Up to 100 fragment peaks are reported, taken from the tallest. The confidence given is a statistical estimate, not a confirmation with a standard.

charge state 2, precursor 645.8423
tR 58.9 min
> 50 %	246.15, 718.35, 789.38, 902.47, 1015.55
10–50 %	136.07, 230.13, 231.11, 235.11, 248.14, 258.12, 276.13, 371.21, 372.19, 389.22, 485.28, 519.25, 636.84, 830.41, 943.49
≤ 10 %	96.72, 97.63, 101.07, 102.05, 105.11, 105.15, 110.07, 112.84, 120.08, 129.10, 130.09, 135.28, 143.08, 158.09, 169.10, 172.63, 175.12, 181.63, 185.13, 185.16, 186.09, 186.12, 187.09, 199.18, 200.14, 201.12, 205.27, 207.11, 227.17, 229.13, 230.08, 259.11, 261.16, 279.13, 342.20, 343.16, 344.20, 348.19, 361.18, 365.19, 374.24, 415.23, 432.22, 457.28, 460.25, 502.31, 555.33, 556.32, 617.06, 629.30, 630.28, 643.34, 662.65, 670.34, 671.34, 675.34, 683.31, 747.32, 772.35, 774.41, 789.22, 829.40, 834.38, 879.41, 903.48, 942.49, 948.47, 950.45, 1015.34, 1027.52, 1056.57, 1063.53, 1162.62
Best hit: QFLLAAQSADAR (firm)
PTMs: none
Molecular formula: C56H91N17O18
Backbone bonds with an ion: 10 of 11
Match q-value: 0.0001
Neutral mass: 1289.670 Da
Order not shown by the fragments: A6-Q7
Peak assignments: 789.38 -> y8 | 902.47 -> y9 | 718.35 -> y7 | 246.15 -> y2 | 1015.55 -> y10 | 389.22 -> b3 | 636.84 -> precursor-18(2+) | 248.14 -> a2 | 276.13 -> b2 | 372.19 -> b3-17 | 519.25 -> y5 | 371.21 -> b3-18 | 258.12 -> b2-18 | 485.28 -> b4-17 | 175.12 -> y1 | 1027.52 -> b10-18 | 199.18 -> int LL-28 | 1162.62 -> y11 | 555.33 -> b5-18 | 630.28 -> y6-17 | 556.32 -> b5-17 | 120.08 -> imm F | 259.11 -> b2-17 | 261.16 -> int FL | 772.35 -> y8-17 | 629.30 -> y6-18 | 101.07 -> a1 | 432.22 -> y4 | 374.24 -> int FLL | 227.17 -> int LL | 361.18 -> y3 | 185.13 -> int LA | 229.13 -> y2-17 | 158.09 -> y1-17 | 143.08 -> int AA

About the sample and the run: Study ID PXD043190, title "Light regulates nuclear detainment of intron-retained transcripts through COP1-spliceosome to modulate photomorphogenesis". The sample analysed here came from Arabidopsis thaliana. Sample details: genotype: DCS3 overexpression (HA tag); treatment: immunoprecipitation bait DCS3 (HA tag). Peptides were generated by digestion with trypsin. Fragmentation was carried out by HCD, with Orbitrap Fusion as the instrument.